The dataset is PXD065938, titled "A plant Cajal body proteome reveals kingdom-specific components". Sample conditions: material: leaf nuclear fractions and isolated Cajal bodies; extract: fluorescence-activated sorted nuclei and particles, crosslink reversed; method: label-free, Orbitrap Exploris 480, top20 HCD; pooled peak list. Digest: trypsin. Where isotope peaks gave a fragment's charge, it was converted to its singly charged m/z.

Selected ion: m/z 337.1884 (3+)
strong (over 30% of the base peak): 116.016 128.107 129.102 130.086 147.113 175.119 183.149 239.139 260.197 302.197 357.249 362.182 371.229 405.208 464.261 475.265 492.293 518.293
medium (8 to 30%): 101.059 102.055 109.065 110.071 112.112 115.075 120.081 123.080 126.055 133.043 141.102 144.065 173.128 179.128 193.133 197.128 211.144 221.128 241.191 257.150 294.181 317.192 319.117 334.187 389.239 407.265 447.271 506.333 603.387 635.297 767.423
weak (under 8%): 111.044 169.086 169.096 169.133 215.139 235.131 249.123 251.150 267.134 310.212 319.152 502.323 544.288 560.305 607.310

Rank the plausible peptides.
EIHLC(cam)PIK [0.99]

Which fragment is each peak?
147.113: y1 +K; 260.197: y2 +I; 357.249: y3 +P; 179.128: y3++; 767.423: y6 +HLC(cam); 129.102: y1-H2O; 130.086: y1-NH3; 362.182: b3-H2O; 475.265: b4-H2O; 635.297: b5-H2O; 102.055: a1; 215.139: a2; 110.071: imm H; 133.043: imm C(cam)

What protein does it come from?
peptidylprolyl isomerase (LOC104246606, A0A1U7YC91, Nicotiana sylvestris), residues 196 to 203; number of other genes with the same peptide: 1.